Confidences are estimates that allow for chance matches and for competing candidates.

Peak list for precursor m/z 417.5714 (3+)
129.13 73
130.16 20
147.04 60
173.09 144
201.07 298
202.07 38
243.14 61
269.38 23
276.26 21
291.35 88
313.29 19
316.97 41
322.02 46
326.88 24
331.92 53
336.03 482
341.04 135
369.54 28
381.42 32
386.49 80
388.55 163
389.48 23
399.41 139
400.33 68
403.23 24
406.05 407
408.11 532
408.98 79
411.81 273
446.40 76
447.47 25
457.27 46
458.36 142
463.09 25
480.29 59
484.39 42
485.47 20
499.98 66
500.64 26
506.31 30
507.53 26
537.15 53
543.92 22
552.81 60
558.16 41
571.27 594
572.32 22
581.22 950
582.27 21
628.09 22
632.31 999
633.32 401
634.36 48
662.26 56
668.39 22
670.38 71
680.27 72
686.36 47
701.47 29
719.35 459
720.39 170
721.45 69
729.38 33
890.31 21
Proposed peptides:
1) KTIDIVTDFAK, probability 45%
2) KTLDIVTDFAK, probability 45%
Measured neutral mass: 1249.692 Da
Assigned peaks, assuming the first: {"y1": 147.04, "y4": 480.29, "y5": 581.22, "y5++": 291.35, "y6": 680.27, "y6++": 341.04, "b4": 458.36, "b5": 571.27, "b6": 670.38, "b6++": 336.03, "b7++": 386.49, "y2-NH3": 201.07, "parent-H2O+++": 411.81, "b5 isotope": 572.32, "y5 isotope": 582.27}

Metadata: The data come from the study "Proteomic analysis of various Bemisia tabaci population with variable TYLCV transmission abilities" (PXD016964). The sample comes from Bemisia tabaci. The peptides result from digestion with trypsin. Note that the instrument was LTQ Orbitrap Velos. The fragment scans are low resolution (about ±0.5 m/z).